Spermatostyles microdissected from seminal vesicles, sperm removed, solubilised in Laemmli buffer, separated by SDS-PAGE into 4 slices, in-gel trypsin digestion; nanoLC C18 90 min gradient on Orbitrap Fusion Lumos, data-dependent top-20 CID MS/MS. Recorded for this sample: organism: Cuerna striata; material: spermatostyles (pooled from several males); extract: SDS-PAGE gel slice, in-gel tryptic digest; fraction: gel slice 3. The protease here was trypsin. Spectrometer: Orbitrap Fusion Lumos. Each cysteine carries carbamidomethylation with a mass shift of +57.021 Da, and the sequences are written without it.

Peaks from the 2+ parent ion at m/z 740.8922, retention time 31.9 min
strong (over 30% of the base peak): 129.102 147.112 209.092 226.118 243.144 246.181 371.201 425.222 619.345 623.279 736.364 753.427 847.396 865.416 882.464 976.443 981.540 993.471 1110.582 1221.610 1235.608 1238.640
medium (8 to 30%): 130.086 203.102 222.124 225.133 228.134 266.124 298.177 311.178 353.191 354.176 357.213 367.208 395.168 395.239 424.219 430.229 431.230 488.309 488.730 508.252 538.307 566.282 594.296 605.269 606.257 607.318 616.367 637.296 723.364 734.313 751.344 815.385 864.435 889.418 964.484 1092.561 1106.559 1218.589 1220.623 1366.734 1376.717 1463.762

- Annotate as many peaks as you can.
  129.102 (y1-H2O), 130.086 (y1-NH3), 147.112 (y1), 225.133 (b2-H2O), 226.118 (b2-NH3), 243.144 (b2), 246.181 (y2), 266.124 (int HQ), 353.191 (b3-H2O), 354.176 (b3-NH3), 357.213 (y3-H2O), 371.201 (b3), 395.168 (int EHQ), 488.309 (y4), 488.730 (b8-NH3²⁺), 508.252 (int EHQL), 616.367 (y5), 753.427 (y6), 847.396 (b7-H2O), 865.416 (b7), 882.464 (y7), 976.443 (b8-NH3), 981.540 (y8), 993.471 (b8), 1092.561 (y9-H2O), 1106.559 (b9), 1110.582 (y9), 1218.589 (b10-NH3), 1220.623 (y10-H2O), 1221.610 (y10-NH3), 1235.608 (b10), 1238.640 (y10), 1366.734 (y11)

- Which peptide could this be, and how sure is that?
  NKQEVEHQLEVK (confidence 99%)

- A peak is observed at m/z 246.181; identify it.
  mz=246.181; ion=y2; description=the last 2 residues (VK), charge 1+

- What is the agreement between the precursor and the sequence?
  Calculated m/z: 740.8914; error: +1.1 ppm.